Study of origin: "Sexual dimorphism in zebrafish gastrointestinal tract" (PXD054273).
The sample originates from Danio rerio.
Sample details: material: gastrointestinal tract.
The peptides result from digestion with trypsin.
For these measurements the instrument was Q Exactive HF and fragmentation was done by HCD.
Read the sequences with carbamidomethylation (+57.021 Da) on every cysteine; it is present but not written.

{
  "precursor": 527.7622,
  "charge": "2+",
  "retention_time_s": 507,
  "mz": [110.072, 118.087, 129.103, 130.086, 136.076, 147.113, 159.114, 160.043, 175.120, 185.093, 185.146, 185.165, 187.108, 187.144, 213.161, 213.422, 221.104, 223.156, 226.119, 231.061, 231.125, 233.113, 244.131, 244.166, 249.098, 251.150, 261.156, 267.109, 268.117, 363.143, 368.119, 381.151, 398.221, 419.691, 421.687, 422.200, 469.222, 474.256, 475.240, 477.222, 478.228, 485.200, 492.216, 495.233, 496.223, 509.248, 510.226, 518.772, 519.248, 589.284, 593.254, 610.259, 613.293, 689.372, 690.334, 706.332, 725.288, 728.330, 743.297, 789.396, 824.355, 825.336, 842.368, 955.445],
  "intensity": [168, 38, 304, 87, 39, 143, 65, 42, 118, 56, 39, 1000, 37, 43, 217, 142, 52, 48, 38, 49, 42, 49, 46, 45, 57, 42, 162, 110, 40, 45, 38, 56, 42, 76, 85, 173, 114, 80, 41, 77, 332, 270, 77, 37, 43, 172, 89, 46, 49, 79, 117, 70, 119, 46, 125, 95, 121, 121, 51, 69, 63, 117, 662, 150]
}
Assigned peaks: 118.09 y1 +V, 233.11 y2 +D, 485.20 y4 +HD, 613.29 y5 +K, 728.33 y6 +D, 842.37 y7 +N, 421.69 y7++, 955.45 y8 +I, 478.23 y8++, 213.16 b2 +VI, 469.22 b8++, 824.36 y7-H2O, 825.34 y7-NH3, 689.37 b6-H2O, 185.17 a2, 519.25 parent-NH3++, 231.06 int DD, 244.13 int DK, 368.12 int HDD, 495.23 int NDKH, 110.07 H immonium
Proposed sequence: VINDKHDDV
Confidence: near certain
Modifications: none; Mass error: +0.7 ppm; Share of listed intensity explained: 52%; Bond coverage: 7 of 8; Protein: 26S proteasome non-ATPase regulatory subunit 1 (psmd1, F1QK93); Residues: 717-725; Neutral mass: 1053.510 Da; Specificity: one end was not made by the enzyme